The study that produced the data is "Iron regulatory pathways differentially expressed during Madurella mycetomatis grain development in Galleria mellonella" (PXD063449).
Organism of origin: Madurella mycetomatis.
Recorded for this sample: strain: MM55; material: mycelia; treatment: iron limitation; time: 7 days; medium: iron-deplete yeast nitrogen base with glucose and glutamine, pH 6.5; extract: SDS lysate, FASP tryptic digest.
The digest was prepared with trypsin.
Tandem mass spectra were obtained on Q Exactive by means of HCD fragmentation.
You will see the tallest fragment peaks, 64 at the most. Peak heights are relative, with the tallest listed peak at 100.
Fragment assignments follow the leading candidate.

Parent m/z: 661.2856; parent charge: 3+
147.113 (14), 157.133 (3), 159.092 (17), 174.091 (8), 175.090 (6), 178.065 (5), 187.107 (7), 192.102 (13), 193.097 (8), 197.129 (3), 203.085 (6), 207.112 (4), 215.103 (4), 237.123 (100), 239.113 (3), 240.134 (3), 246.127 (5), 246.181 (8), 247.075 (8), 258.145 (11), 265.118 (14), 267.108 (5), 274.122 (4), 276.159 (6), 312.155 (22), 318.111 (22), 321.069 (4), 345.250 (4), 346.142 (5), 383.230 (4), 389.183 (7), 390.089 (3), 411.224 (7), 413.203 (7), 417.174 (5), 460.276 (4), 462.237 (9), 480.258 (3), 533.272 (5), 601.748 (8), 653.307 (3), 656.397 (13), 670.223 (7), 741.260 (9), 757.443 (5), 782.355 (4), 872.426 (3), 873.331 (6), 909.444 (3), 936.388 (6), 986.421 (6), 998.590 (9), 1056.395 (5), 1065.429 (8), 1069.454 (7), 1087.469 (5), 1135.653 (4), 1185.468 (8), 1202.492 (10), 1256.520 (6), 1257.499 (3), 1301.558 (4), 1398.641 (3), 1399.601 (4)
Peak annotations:
y1: 147.113
y3: 462.237
y4: 533.272
y7: 936.388
y8: 1065.429
y9: 1202.492
y9^2: 601.748
y10: 1301.558
b2: 265.118
y2-H2O: 258.145
y9-NH3: 1185.468
a2: 237.123
AM-CO internal: 175.090
DV-CO internal: 187.107
AM internal: 203.085
DV internal: 215.103
HE-CO internal: 239.113
MD internal: 247.075
HE internal: 267.108
AMD internal: 318.111
MDV internal: 346.142
imm(W): 159.092
Peptide call: TYAMDVVHEC[Carbamidomethyl]NEAWEK, secure, 99%
Modified residues: carbamidomethylation on C10; Chemical formula: C85H124N22O29S2; Bond coverage: 8 of 15; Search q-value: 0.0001; Organism: Madurella mycetomatis